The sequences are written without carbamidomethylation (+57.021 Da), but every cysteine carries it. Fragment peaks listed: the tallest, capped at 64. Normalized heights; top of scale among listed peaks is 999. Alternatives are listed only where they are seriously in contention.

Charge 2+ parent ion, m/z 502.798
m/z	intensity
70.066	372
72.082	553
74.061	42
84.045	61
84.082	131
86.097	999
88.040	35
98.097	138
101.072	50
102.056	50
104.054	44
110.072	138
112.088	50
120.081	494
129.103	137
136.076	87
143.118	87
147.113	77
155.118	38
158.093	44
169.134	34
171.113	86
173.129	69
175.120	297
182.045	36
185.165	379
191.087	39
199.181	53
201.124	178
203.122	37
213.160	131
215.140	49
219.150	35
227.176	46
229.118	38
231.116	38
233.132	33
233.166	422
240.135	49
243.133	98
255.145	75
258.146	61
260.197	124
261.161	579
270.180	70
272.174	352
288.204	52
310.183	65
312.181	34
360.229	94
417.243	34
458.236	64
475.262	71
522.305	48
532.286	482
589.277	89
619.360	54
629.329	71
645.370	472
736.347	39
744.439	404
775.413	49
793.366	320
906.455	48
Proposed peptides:
* LFVIGGGVSR - 99%
Molecular formula: C46H77N13O12 | Calculated mass: 1003.5815 Da | Explained intensity: 61% | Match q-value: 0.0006 | Residues whose order the peaks leave open: L1-F2, G6-S9
Peaks accounted for:
70.066	372	unknown
72.082	553	immonium V
74.061	42	unknown
84.045	61	unknown
84.082	131	unknown
86.097	999	immonium L/I
88.040	35	unknown
98.097	138	unknown
101.072	50	unknown
102.056	50	unknown
104.054	44	unknown
110.072	138	unknown
112.088	50	immonium R-NH3
120.081	494	immonium F
129.103	137	unknown
136.076	87	unknown
143.118	87	int. IG-CO
147.113	77	unknown
155.118	38	unknown
158.093	44	y1-NH3
169.134	34	unknown
171.113	86	int. IG
173.129	69	unknown
175.120	297	y1
182.045	36	unknown
185.165	379	int. VI-CO
191.087	39	unknown
199.181	53	unknown
201.124	178	unknown
203.122	37	unknown
213.160	131	int. VI
215.140	49	unknown
219.150	35	unknown
227.176	46	unknown
229.118	38	unknown
231.116	38	unknown
233.132	33	unknown
233.166	422	a2
240.135	49	unknown
243.133	98	unknown
255.145	75	unknown
258.146	61	unknown
260.197	124	unknown
261.161	579	b2
270.180	70	int. VIG
272.174	352	unknown
288.204	52	unknown
310.183	65	unknown
312.181	34	unknown
360.229	94	b3
417.243	34	unknown
458.236	64	y5-NH3
475.262	71	y5
522.305	48	unknown
532.286	482	y6
589.277	89	unknown
619.360	54	unknown
629.329	71	unknown
645.370	472	y7
736.347	39	unknown
744.439	404	y8
775.413	49	unknown
793.366	320	unknown
906.455	48	unknown

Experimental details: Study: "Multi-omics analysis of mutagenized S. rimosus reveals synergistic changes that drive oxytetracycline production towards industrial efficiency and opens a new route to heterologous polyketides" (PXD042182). This sample is of Streptomyces rimosus subsp. rimosus origin. Sample details: material: cells. The sample was digested using trypsin. Instrument used: Q Exactive HF. The software merged each recognised isotope cluster into one peak at charge 1.